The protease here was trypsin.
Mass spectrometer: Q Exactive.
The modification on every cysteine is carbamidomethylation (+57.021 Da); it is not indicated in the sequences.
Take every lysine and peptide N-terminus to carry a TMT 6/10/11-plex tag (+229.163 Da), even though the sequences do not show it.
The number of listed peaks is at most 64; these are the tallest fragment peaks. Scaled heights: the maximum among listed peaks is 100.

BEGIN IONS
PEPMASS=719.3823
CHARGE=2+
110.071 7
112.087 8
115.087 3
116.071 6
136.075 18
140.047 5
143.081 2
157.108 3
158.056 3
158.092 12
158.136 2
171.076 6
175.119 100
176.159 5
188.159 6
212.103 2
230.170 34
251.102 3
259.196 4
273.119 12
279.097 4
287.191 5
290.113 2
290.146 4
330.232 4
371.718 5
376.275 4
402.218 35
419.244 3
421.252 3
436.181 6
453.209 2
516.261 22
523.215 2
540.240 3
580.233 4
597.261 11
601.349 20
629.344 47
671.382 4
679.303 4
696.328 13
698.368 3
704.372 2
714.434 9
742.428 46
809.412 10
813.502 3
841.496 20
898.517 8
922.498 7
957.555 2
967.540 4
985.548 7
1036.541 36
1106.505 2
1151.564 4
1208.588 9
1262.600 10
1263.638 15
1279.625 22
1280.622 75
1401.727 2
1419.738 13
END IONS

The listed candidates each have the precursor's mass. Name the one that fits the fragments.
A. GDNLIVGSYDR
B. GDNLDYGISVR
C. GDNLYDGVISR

A, sequence GDNLIVGSYDR. Ion types: b and y; matched: 19 for A, 10 for B and 10 for C.

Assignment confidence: 0.99
Matched peaks:
112.087 immonium R-NH3
136.075 immonium Y
157.108 y1-H2O+
158.092 y1-NH3+
175.119 y1+
230.170 intact tag
251.102 internal SY
259.196 a1+
273.119 y2-NH3+
279.097 internal YD
287.191 b1+
290.146 y2+
402.218 b2+
436.181 y3-NH3+
453.209 y3+
516.261 b3+
523.215 y4-NH3+
540.240 y4+
580.233 y5-NH3+
597.261 y5+
601.349 a4+
629.344 b4+
679.303 y6-NH3+
696.328 y6+
714.434 a5+
742.428 b5+
809.412 y7+
813.502 a6+
841.496 b6+
898.517 b7+
922.498 y8+
957.555 a8+
967.540 b8-H2O+
985.548 b8+
1036.541 y9+
1151.564 y10+
1263.638 b10+